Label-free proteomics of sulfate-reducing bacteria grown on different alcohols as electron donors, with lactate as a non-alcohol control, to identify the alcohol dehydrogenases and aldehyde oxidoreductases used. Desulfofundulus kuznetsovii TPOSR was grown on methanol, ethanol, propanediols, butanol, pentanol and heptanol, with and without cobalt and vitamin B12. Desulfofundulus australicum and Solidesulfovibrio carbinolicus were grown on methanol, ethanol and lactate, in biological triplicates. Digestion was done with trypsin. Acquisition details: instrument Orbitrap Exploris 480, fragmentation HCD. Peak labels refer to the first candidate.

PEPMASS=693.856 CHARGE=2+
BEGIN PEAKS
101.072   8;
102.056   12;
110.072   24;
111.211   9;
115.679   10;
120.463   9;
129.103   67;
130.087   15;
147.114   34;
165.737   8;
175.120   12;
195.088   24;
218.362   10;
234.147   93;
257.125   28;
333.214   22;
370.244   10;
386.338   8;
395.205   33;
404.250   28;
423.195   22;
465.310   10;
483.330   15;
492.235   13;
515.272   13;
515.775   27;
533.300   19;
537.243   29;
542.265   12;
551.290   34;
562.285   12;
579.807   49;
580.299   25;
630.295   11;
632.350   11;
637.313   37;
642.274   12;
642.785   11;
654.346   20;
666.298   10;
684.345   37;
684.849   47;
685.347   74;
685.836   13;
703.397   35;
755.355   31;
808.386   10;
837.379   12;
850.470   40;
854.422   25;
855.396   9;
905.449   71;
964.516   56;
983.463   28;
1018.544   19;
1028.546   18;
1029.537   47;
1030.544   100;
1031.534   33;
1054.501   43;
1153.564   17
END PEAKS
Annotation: 102.056 is Imm-E | 110.072 is Imm-H | 129.103 is y1-H2O | 130.087 is y1-NH3 | 147.114 is y1 | 195.088 is int GH | 234.147 is y2 | 333.214 is y3 | 395.205 is a4 | 404.250 is y4 | 423.195 is b4 | 492.235 is b9²⁺ | 533.300 is y5 | 537.243 is b5 | 551.290 is y10²⁺ | 579.807 is y11²⁺ | 637.313 is y12²⁺ | 666.298 is b6-H2O | 684.849 is parent-H2O²⁺ | 685.347 is parent-NH3²⁺ | 703.397 is y7 | 755.355 is b7 | 837.379 is b8-NH3 | 850.470 is y8 | 854.422 is b8 | 964.516 is y9 | 983.463 is b9 | 1054.501 is b10 | 1153.564 is b11
First choice: LDGHNFAVEAVSK
Probability correct: 99%
Alternatives: none close
Modifications: none; Elemental formula: C61H95N17O20; Calculated monoisotopic mass: 1385.6939 Da; Intensity explained: 60%; Source protein: UDP-N-acetylmuramoyl-tripeptide--D-alanyl-D-alanine ligase (murF, A0A4V0YQL1); Position in protein: 50-62; Measured neutral mass: 1385.697 Da